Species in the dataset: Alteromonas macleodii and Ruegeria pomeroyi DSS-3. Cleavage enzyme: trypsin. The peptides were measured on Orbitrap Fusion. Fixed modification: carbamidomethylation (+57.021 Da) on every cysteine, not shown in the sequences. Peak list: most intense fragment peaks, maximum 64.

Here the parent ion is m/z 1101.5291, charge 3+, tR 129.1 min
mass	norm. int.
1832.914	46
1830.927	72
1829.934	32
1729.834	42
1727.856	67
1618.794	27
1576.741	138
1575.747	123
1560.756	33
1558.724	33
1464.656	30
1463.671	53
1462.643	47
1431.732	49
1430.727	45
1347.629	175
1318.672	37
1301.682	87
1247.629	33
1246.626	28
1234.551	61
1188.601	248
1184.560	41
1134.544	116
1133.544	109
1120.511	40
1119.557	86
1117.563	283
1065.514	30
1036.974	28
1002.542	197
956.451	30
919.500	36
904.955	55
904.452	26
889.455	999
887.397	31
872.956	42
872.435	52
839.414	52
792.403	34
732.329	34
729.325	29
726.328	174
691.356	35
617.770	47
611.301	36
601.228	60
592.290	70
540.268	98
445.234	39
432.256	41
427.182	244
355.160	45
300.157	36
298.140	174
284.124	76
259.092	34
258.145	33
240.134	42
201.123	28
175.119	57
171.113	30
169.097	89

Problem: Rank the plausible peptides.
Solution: IDPGEAMDKNLYDLPAEELADIPTVCGSLR, probability 0.90

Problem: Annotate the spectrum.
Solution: 169.097 (internal PA), 175.119 (y1), 201.123 (a2), 240.134 (internal GSL-H2O), 258.145 (internal GSL), 259.092 (internal EE), 284.124 (internal PGE), 298.140 (internal PAE), 300.157 (internal LAD), 355.160 (internal PGEA), 427.182 (internal PAEE), 432.256 (y4), 445.234 (y8++), 540.268 (internal PAEEL), 592.290 (y5), 601.228 (internal PGEAMD), 611.301 (internal PAEELA), 691.356 (y6), 792.403 (y7), 872.435 (y8-NH3), 889.455 (y8), 1002.542 (y9), 1117.563 (y10), 1184.560 (b11), 1188.601 (y11), 1301.682 (y12), 1347.629 (b12), 1430.727 (y13), 1431.732 (y13 iso1), 1462.643 (b13), 1558.724 (b14-NH3), 1575.747 (b14), 1576.741 (b14 iso1), 1727.856 (y16)

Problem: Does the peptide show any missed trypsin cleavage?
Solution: Number missed: 1, directly after K9.